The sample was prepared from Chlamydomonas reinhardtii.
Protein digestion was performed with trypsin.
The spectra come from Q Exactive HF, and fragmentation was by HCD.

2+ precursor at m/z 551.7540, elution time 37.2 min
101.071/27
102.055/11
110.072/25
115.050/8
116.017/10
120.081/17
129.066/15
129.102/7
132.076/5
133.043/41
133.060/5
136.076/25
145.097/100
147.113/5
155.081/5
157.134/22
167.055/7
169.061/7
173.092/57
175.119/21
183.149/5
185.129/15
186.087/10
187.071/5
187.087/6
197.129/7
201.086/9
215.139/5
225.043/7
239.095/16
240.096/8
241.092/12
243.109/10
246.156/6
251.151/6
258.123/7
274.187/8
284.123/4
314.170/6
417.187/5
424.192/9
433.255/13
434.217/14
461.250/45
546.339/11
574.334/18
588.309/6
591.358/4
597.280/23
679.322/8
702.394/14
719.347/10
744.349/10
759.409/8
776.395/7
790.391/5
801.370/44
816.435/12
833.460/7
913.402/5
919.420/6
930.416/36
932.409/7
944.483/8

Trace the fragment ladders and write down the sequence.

Precursor m/z 551.7540, charge 2+, neutral mass 1101.493 Da.

For the y series, read from the C-terminus and start from water plus a proton (19.018):
y1 175.119: +156.101 = R
y2 274.187: +99.068 = V
y3 434.217: +160.030 = C(+57.02)
y4 597.280: +163.063 = Y
y5 744.349: +147.069 = F
y6 801.370: +57.021 = G
y7 930.416: +129.046 = E
Beyond the last y ion, up to the whole peptide (MH+): 172.08 = a mass that would fit A + T

These steps get as far as (172.08 Da)EGFYC[+57.0215]VR, leaving the gaps open.

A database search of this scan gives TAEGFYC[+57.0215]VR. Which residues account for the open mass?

- TA: calculated 172.085, observed 172.08
The peptide's calculated mass is 1101.491 Da.

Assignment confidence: secure
Peak labels:
175.119	y1+
274.187	y2+
434.217	y3+
597.280	y4+
744.349	y5+
801.370	y6+
930.416	y7+
173.092	b2+
417.187	y3-NH3+
155.081	b2-H2O+
284.123	b3-H2O+
145.097	a2+
169.061	int EG-H2O
187.071	int EG
201.086	int AE
102.055	Imm-E
120.081	Imm-F
133.043	Imm-C(cam)
136.076	Imm-Y